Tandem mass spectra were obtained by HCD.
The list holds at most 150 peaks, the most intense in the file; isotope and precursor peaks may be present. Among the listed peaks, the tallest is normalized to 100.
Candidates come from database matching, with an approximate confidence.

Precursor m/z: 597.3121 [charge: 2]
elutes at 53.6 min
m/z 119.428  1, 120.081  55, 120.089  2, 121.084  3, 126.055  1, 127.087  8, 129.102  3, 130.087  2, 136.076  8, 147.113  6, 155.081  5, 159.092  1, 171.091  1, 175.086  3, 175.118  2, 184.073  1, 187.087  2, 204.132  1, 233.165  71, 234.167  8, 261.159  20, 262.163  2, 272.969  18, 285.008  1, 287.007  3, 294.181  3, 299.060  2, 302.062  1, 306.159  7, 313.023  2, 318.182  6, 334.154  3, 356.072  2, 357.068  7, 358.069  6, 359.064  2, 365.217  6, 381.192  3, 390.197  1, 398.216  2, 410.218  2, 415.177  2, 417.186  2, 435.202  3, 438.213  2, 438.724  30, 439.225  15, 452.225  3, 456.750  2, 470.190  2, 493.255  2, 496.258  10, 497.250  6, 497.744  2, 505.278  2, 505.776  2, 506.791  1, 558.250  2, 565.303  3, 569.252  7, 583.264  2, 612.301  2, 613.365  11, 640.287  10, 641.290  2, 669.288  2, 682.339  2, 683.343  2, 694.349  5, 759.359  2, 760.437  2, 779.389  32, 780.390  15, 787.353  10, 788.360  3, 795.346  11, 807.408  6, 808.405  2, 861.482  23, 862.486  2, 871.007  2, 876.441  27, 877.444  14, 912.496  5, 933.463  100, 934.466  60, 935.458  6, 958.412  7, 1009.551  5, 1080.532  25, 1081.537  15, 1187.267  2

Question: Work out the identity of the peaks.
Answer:
y1 +K 147.11
y2 +F 294.18
y3 +A 365.22
y4 +M 496.26
y5 +W 682.34
y6 +P 779.39
y6^2+ 390.20
y7 +P 876.44
y7^2+ 438.72
y8 +G 933.46
y9 +F 1080.53
b2 +IF 261.16
b3 +G 318.18
y1-H2O 129.10
y1-NH3 130.09
a2 233.17
internal GP-CO 127.09
internal GP 155.08
internal PPW 381.19
internal PWM 415.18
internal GPPW 438.21
internal PPWMA 583.26
immonium F 120.08
immonium W 159.09
immonium F isotope 121.08
a2 isotope 234.17
b2 isotope 262.16
y7^2+ isotope 439.23
y5 isotope 683.34
y6 isotope 780.39
y7 isotope 877.44
y8 isotope 934.47
y9 isotope 1081.54

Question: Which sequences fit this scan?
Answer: IFGPPWMAFK
Assignment confidence: 99%

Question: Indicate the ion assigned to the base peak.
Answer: m/z: 933.463 | Ion: y8 | Description: the last 8 residues (GPPWMAFK), charge 1+

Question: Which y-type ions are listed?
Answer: y1, y2, y3, y4, y5, y6, y7, y8 and y9.

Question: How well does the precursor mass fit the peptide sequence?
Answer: Using the theoretical m/z of 597.3124, one obtains an error of -0.6 ppm.